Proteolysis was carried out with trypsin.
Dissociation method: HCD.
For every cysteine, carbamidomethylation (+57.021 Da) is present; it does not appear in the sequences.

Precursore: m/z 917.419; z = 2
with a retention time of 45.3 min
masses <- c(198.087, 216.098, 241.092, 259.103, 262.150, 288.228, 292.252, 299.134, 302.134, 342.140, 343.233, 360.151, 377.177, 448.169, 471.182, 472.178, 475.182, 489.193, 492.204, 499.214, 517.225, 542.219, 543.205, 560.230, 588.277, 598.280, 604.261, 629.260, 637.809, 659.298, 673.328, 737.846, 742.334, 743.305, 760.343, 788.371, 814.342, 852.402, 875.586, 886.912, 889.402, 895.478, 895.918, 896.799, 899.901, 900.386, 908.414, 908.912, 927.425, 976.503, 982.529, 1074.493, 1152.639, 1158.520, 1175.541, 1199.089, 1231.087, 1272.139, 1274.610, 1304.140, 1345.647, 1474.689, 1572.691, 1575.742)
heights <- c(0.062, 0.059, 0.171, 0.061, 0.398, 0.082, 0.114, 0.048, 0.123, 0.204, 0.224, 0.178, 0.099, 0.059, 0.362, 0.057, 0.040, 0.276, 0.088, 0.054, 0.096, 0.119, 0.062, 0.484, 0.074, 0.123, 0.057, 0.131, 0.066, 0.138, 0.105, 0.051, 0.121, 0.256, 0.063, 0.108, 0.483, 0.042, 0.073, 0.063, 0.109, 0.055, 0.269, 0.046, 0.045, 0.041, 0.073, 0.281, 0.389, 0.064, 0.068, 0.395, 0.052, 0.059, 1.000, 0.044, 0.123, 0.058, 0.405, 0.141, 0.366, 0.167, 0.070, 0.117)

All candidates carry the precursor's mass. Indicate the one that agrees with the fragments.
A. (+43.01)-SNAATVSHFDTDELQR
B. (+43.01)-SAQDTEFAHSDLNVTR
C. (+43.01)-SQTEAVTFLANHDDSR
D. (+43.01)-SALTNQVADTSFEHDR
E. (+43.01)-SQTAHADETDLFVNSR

C. Count of matched b and y ions: 1 for A, 1 for B, 26 for C, 2 for D and 10 for E.

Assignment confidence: firm
What each peak is:
1175.541,y10
560.230,b5
814.342,y7
1274.610,y11
262.150,y2
1074.493,y9
927.425,y8
1345.647,y12
471.182,b4-H2O
908.912,p-NH3^2+
489.193,b4
743.305,y6
342.140,b3-H2O
360.151,b3
241.092,b2-H2O
1474.689,y13
659.298,b6
629.260,y5
302.134,TEA internal
742.334,b7-H2O
542.219,b5-H2O
1575.742,y14
889.402,b8-H2O
788.371,y14^2+
673.328,y12^2+
377.177,y3
492.204,y4
588.277,y10^2+
908.414,p-H2O^2+
1572.691,b14
637.809,y11^2+
760.343,b7
543.205,b5-NH3
259.103,b2
1158.520,y10-NH3
737.846,y13^2+
852.402,y15^2+
475.182,y4-NH3